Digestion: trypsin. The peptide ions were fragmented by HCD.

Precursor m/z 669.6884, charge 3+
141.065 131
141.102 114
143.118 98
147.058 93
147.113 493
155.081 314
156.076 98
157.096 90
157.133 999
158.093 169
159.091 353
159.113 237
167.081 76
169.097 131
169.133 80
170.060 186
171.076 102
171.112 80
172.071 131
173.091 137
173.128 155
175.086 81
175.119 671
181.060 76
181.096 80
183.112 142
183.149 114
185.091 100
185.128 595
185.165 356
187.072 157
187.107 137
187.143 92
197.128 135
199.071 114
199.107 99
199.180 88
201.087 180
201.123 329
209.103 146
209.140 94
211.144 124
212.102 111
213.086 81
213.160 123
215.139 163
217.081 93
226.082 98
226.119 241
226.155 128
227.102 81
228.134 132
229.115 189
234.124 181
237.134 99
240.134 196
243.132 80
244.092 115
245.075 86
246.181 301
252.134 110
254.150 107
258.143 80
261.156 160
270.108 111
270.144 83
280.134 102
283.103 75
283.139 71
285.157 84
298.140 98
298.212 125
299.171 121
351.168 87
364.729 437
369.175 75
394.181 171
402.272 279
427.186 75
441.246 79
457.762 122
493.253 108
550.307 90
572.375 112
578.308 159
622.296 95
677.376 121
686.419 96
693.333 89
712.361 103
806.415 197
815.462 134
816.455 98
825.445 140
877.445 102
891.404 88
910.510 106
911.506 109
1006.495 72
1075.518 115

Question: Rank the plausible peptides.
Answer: AINAAHVEAESVENGIGVVK
Confidence: 99%

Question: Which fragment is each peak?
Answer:
  147.113 y_1
  157.133 a_2
  173.128 y_3++
  185.128 b_2
  228.134 int(GIG)
  246.181 y_2
  285.157 int(NGI)
  299.171 b_3
  394.181 int(NAAH)
  402.272 y_4
  441.246 b_5
  550.307 a_6
  572.375 y_6
  578.308 b_6
  677.376 b_7
  686.419 y_7
  806.415 b_8
  815.462 y_8
  877.445 b_9
  1006.495 b_10
  1075.518 b_11-H2O